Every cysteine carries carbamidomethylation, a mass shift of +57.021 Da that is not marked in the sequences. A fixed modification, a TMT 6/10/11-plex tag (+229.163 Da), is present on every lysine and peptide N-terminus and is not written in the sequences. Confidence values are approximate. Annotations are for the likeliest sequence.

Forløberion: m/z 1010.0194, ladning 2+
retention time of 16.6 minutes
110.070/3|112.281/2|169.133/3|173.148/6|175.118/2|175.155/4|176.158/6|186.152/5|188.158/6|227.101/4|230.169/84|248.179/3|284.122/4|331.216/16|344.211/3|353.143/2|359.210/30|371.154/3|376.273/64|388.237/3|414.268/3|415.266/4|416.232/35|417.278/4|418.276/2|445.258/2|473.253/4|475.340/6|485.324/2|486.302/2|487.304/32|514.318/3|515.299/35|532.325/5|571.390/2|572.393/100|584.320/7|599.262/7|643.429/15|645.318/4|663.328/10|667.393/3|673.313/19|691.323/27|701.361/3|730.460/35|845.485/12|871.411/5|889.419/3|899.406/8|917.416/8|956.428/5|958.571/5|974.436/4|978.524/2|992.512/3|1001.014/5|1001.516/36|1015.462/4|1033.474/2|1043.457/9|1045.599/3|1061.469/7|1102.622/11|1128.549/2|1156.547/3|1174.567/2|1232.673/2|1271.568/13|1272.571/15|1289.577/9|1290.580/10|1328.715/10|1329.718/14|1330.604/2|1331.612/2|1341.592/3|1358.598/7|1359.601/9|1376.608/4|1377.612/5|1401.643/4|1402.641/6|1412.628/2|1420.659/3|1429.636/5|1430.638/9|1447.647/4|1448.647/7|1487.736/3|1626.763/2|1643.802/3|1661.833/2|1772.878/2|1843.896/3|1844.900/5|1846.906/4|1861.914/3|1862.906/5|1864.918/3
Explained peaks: y1 +K = 376.273, y2 +V = 475.340, y3 +P = 572.393, y4 +A = 643.429, y5 +S = 730.460, y6 +D = 845.485, y7 +I = 958.571, y8 +S = 1045.599, y9 +G = 1102.622, b1 +E = 359.210, b2 +G = 416.232, b3 +V = 515.299, b6 +CP(+15.99)E = 917.416, b7 +G = 974.436, b8 +S = 1061.469, b10 +ID = 1289.577, b11 +S = 1376.608, b12 +A = 1447.647, y14-NH3 = 1643.802, b6-H2O = 899.406, b7-H2O = 956.428, b8-H2O = 1043.457, b9-H2O = 1156.547, b10-H2O = 1271.568, b11-H2O = 1358.598, b12-H2O = 1429.636, a1 = 331.216, a2 = 388.237, a3 = 487.304, a6 = 889.419, a8 = 1033.474, prec-H2O^2 = 1001.014, internal DSAP = 371.154, whole tag = 230.169, b10-H2O iso1 = 1272.571, b10 iso1 = 1290.580, b11-H2O iso1 = 1359.601, b11 iso1 = 1377.612
Top candidate: EGVCP(+15.99)EGSIDSAPVK (25%); something else (75%)

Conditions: Protease: trypsin. Fragmentation | HCD.